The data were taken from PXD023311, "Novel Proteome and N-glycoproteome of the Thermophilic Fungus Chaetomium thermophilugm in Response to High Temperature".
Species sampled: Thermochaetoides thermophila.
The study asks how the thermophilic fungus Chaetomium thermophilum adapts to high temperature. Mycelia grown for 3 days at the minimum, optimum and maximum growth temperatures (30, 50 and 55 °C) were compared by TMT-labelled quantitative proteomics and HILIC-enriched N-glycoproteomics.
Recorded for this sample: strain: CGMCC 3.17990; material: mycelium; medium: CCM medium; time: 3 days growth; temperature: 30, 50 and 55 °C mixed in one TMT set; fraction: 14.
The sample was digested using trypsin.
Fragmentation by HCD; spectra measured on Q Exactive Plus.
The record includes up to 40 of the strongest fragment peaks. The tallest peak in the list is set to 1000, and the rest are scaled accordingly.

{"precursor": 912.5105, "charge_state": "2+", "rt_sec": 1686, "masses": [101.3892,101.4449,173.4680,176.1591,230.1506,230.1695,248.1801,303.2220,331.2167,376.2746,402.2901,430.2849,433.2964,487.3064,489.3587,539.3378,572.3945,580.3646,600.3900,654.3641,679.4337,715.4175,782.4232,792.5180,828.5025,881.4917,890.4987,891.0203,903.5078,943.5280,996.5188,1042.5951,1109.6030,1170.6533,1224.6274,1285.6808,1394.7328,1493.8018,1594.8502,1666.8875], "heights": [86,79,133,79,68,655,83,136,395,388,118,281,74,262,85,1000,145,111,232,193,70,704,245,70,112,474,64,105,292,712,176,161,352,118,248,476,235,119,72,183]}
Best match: (+229.16)-TVGIDLDVQDYK(+229.16), confident, 99%
Modified residues: a TMT 6/10/11-plex tag on the N-terminus and a TMT 6/10/11-plex tag on K12
Formula: C76[13C]8H136N16[15N]2O26
Matched intensity: 86%
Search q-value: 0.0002
Source protein: 2-isopropylmalate synthase (CTHT_0012270, G0S142)
Measured neutral mass: 1823.006 Da
Stretches of unproven order: none
Peak assignments: 376.2746 -> y(1) +K(+229.16), 539.3378 -> y(2) +Y, 654.3641 -> y(3) +D, 782.4232 -> y(4) +Q, 881.4917 -> y(5) +V, 996.5188 -> y(6) +D, 1109.6030 -> y(7) +L, 1224.6274 -> y(8) +D, 1394.7328 -> y(10) +GI, 1493.8018 -> y(11) +V, 331.2167 -> b(1) +(+229.16)-T, 430.2849 -> b(2) +V, 487.3064 -> b(3) +G, 600.3900 -> b(4) +I, 715.4175 -> b(5) +D, 828.5025 -> b(6) +L, 943.5280 -> b(7) +D, 1042.5951 -> b(8) +V, 1170.6533 -> b(9) +Q, 1285.6808 -> b(10) +D, 303.2220 -> a(1), 402.2901 -> a(2), 572.3945 -> a(4), 903.5078 -> prec-H2O²⁺, 230.1695 -> tag ion